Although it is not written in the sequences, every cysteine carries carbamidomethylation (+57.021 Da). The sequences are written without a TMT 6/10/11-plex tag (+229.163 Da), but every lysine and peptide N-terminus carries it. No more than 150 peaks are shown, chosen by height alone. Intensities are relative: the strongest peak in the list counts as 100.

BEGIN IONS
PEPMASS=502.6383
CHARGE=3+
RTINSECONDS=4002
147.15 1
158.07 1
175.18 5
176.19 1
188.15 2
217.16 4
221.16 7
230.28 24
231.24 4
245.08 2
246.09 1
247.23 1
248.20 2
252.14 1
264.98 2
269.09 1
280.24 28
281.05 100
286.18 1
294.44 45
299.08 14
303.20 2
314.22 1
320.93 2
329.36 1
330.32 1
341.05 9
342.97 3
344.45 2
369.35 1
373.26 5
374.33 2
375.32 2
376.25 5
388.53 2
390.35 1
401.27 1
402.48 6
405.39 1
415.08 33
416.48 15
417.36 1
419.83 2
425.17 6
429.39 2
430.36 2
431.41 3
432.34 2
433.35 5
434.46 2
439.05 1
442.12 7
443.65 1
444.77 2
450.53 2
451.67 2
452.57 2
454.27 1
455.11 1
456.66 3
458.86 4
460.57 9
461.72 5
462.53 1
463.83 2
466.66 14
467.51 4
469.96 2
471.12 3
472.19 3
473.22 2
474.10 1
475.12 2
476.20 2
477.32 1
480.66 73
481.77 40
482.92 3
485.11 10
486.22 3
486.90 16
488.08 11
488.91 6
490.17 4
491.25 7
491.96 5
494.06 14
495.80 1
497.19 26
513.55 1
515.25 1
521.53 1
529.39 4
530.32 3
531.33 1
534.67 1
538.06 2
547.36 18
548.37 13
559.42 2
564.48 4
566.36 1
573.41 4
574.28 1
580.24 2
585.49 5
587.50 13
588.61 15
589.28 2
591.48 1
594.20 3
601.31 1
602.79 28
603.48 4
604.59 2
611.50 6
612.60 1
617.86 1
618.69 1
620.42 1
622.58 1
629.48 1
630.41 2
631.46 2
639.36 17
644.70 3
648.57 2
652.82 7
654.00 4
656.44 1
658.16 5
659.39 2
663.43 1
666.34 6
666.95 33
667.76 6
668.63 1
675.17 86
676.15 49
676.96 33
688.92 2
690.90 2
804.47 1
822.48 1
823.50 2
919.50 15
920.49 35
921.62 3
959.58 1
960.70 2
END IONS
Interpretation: KPFQPFQR
P(correct): 0.99
Not ruled out: n/a
Mods: only the fixed ones | Precursor mass error: +0.7 ppm | Share of listed intensity explained: 32% | Bond coverage: 5 of 7 | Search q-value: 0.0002 | Source protein: DEP domain-containing protein 1B (DEPDC1B, Q8WUY9) | Protein positions: 516-523
Peak annotations: 175.18 [y1], 294.44 [b1^2+], 416.48 [b3^2+], 460.57 [y7^2+], 480.66 [b4^2+], 547.36 [y4], 559.42 [a1], 587.50 [b1], 602.79 [b6^2+], 675.17 [y5], 676.15 [y5 M+1], 919.50 [y7]

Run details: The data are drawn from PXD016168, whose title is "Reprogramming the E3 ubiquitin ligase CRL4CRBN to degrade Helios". The sample comes from Homo sapiens. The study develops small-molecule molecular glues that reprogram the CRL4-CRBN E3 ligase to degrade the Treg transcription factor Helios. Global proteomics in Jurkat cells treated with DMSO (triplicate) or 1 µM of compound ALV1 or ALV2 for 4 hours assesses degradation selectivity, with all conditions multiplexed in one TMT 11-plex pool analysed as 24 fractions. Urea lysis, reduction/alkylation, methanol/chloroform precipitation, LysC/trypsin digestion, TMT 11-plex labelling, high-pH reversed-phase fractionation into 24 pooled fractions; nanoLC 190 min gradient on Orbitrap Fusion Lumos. Conditions of this sample: run type: fraction series; strain: Jurkat; material: cells; health: T-cell acute lymphoblastic leukemia cell line; time: 4 hours; tmt channels: vehicle (DMSO) x3, ALV1 1 µM, ALV2 1 µM; fraction: 20. Protein digestion was performed with trypsin. Run on Orbitrap Fusion Lumos, fragmented with CID. Fragment tolerance: 0.5 m/z.